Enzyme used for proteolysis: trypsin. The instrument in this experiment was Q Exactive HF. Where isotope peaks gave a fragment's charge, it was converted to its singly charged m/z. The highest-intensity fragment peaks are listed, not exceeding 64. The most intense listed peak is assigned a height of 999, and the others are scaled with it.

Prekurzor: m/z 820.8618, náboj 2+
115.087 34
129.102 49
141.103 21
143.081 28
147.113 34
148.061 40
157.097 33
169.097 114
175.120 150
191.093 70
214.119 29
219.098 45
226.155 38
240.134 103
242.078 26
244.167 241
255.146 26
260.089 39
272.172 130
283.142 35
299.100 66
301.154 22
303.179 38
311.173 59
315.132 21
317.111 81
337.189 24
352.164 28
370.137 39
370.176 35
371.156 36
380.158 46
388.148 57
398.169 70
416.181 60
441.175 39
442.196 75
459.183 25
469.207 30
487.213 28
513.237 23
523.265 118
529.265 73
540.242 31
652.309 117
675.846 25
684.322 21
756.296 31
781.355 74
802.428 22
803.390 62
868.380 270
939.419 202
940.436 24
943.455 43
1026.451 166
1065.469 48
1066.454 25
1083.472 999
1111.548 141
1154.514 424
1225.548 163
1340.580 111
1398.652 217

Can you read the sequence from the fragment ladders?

The precursor has m/z 820.8618 and charge 2+, which gives a neutral mass of 1639.709 Da.

The y ions, taken from the C-terminus, build up from water plus a proton (19.018):
y1 175.120: +156.102 = R
y2 303.179: +128.059 = Q
y4 523.265: +220.086 = a gap consistent with G + Y
y5 652.309: +129.044 = E
y6 781.355: +129.046 = E
y7 868.380: +87.025 = S
y8 939.419: +71.039 = A
y9 1026.451: +87.032 = S
y10 1083.472: +57.021 = G
y11 1154.514: +71.042 = A
y12 1225.548: +71.034 = A
y13 1340.580: +115.032 = D
Interval from the last y ion to the full peptide (MH+): 300.14 = a gap consistent with H + Y, or N + W

b series read N-terminus first; origin at a proton (1.007):
b 157.097: +156.090 = a gap consistent with R, or G + V
b 214.119: +57.022 = G
b 301.154: +87.035 = S
b 416.181: +115.027 = D
b 487.213: +71.032 = A

Combined: <156.090>GSDAAGSASEE<220.086>QR. These steps give only the mass of each gap.

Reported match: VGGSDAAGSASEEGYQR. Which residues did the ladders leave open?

The gap of 156.090 is VG, calculated 156.090.
The gap of 220.086 is GY, calculated 220.085.
Calculated mass 1639.707 Da; observed 1639.709 Da.

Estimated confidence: confident
Peak identities: 115.087 = int. AA-CO | 129.102 = a2 | 143.081 = int. AA | 157.097 = b2 | 175.120 = y1 | 214.119 = b3 | 242.078 = int. GSD-H2O | 260.089 = int. GSD | 283.142 = b4-H2O | 301.154 = b4 | 303.179 = y2 | 315.132 = int. DAAG | 317.111 = int. GGSD | 398.169 = b5-H2O | 416.181 = b5 | 469.207 = b6-H2O | 487.213 = b6 | 523.265 = y4 | 540.242 = b7-H2O | 652.309 = y5 | 781.355 = y6 | 868.380 = y7 | 939.419 = y8 | 1026.451 = y9 | 1065.469 = y10-H2O | 1066.454 = y10-NH3 | 1083.472 = y10 | 1154.514 = y11 | 1225.548 = y12 | 1340.580 = y13